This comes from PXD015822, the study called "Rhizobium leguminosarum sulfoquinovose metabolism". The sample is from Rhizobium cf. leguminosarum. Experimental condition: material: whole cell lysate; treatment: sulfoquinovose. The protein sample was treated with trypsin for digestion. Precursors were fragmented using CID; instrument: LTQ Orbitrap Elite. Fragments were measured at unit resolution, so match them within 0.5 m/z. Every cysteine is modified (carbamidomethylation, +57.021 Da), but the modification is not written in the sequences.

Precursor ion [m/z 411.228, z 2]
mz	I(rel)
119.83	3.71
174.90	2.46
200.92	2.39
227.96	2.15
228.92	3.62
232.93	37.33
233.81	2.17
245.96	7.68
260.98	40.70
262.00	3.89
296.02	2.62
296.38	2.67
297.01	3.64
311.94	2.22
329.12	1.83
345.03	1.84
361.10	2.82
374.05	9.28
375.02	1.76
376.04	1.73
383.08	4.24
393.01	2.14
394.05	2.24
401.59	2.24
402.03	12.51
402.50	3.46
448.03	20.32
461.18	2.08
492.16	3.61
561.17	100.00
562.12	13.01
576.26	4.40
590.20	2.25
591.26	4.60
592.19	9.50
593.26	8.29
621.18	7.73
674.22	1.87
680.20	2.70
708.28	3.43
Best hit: FLLSDAR
P(correct): 99%
Modified residues: none | Monoisotopic mass: 820.4443 Da | Bonds covered: 6 of 6 | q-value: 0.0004 | Measured neutral mass: 820.441 Da
Labelled peaks: y1 174.90, y2-H2O 227.96, y2-NH3 228.92, a2 232.93, y2 245.96, b2 260.98, y3 361.10, b3 374.05, b3 M+1 375.02, prec-H2O++ 402.03, y4 448.03, b4 461.18, y5 561.17, y5 M+1 562.12, b5 576.26, y6 674.22